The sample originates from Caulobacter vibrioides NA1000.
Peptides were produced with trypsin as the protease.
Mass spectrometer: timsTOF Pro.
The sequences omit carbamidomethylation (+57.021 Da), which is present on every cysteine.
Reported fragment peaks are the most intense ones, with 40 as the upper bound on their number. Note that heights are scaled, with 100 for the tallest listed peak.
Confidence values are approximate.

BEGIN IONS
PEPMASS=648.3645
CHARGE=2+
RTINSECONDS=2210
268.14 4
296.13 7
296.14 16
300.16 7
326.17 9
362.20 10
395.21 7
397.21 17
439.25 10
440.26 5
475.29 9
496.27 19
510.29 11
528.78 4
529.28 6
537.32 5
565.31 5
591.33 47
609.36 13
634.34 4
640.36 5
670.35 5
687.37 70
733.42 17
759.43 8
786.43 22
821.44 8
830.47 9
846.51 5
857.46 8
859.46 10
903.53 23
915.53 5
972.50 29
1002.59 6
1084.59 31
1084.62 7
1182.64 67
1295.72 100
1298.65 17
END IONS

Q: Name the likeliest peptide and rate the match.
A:
- LPIDAVPDITNK - 99%

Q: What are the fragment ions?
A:
362.20	y3+
475.29	y4+
687.37	y6+
786.43	y7+
857.46	y8+
972.50	y9+
1182.64	y11+
439.25	b4+
510.29	b5+
609.36	b6+
821.44	b8+
1295.72	p+
300.16	int(IDA)
326.17	int(PID)
397.21	int(PIDA)
496.27	int(PIDAV)

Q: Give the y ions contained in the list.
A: y3, y4, y6, y7, y8, y9 and y11.